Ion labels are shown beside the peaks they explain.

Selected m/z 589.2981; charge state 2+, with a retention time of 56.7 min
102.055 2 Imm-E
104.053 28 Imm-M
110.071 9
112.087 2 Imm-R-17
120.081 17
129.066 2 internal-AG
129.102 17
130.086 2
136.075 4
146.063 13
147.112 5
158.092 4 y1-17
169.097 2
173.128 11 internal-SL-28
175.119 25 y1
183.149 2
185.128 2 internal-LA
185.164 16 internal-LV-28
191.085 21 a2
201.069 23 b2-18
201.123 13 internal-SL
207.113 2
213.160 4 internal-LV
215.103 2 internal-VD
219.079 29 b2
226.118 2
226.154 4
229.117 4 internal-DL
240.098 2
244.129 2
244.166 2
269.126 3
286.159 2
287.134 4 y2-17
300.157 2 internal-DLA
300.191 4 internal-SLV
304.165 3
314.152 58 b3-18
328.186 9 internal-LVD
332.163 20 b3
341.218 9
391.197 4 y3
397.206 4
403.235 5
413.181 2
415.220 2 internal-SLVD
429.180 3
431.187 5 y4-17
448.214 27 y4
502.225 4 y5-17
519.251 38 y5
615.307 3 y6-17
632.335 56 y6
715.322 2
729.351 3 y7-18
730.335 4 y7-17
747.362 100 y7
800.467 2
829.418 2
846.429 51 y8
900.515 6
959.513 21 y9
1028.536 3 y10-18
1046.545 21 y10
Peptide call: MSLVDLAGSER, 99%
Mass error: +0.7 ppm
Matched intensity: 83%
Observed mass: 1176.582 Da
Residues the ladder does not order: S9-E10

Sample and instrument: This sample is of Drosophila melanogaster origin. The enzyme used for digestion was trypsin. MS instrument: Q Exactive | fragmentation: HCD.